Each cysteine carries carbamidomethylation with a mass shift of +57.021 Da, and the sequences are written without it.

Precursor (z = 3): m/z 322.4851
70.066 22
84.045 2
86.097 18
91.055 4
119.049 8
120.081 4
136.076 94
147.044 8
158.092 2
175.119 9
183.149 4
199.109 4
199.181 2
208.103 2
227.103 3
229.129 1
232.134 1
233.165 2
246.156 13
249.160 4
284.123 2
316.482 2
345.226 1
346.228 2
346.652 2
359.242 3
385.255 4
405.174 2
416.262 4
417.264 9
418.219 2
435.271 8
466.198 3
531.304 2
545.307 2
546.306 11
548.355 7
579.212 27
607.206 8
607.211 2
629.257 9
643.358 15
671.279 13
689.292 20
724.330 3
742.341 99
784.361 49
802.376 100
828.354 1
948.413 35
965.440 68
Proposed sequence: YLYEIAR with a calcium ion in place of two protons (+37.947 Da); the site is not settled [90%]
Precursor neutral mass: 964.433 Da
Fragment ions:
ion	m/z
imm. L/I	86.097
imm. Y	136.076
y1-17	158.092
y1	175.119
y2-17	229.129
y2	246.156
a2	249.160
p-18^3+	316.482
y3	359.242
a4	579.212
b4	607.206
y5-18	671.279
y5	689.292
y6-18	784.361
y6	802.376
p	965.440

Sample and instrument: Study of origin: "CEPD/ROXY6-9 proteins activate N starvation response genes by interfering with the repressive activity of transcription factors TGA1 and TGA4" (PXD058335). The material is from Arabidopsis thaliana. Roots labeled with 150 µM biotin for 1 h; streptavidin bead enrichment of biotinylated proteins, SDS-PAGE in-gel trypsin digest, C18 StageTip cleanup; nanoLC-MS/MS on Q Exactive HF, DDA top10 HCD. The sample: strain: Col-0; material: root; treatment: biotin 150 µM, 1 h; extract: streptavidin pull-down of biotinylated proteins. Proteolytic enzyme: trypsin. Spectrometer: Q Exactive HF. The software merged each recognised isotope cluster into one peak at charge 1.